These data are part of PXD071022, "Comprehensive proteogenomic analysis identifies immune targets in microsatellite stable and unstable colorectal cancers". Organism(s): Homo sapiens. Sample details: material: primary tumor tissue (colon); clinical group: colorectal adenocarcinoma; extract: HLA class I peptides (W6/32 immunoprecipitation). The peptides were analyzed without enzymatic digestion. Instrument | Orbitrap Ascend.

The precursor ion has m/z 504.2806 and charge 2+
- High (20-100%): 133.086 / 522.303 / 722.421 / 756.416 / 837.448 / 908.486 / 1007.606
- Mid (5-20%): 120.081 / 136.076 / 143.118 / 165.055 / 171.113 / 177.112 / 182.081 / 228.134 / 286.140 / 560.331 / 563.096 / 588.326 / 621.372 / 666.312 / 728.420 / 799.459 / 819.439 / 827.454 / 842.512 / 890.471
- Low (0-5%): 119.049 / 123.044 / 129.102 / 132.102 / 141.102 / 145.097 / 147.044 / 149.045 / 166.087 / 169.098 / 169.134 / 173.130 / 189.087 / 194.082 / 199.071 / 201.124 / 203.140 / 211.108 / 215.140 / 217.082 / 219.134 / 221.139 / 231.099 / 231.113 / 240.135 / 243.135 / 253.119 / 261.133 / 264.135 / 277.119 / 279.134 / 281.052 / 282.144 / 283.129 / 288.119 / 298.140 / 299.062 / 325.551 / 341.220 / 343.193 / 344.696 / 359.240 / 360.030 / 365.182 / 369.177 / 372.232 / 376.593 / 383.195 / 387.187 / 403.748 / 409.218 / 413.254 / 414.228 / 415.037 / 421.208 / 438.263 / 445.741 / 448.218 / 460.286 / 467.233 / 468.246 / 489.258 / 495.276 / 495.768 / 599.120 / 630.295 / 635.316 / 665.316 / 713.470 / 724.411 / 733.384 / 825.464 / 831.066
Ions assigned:
132.102 → y_1+ +L
203.140 → y_2+ +A
359.240 → y_3+ +R
522.303 → y_4+ +Y
621.372 → y_5+ +V
722.421 → y_6+ +T
837.448 → y_7+ +D
908.486 → y_8+ +A
171.113 → b_2+ +VA
286.140 → b_3+ +D
387.187 → b_4+ +T
819.439 → y_7-H2O+
890.471 → y_8-H2O+
445.741 → y_8-H2O++
369.177 → b_4-H2O+
468.246 → b_5-H2O+
143.118 → a_2+
495.276 → p-H2O++
495.768 → p-NH3++
173.130 → internal-TV-CO
189.087 → internal-DT-CO
199.071 → internal-DT-H2O
201.124 → internal-TV
217.082 → internal-DT
288.119 → internal-ADT
136.076 → immonium Y
Best hit: VADTVYRAL, probability 0.99
Chemical formula: C45H74N12O14; Calculated mass: 1006.5447 Da; Precursor error: +1.9 ppm; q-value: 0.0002; Protein match: Unconventional myosin-Ic (MYO1C, O00159); Location: 119-127; Organism: Homo sapiens; Measured neutral mass: 1006.547 Da; Order taken from the database: none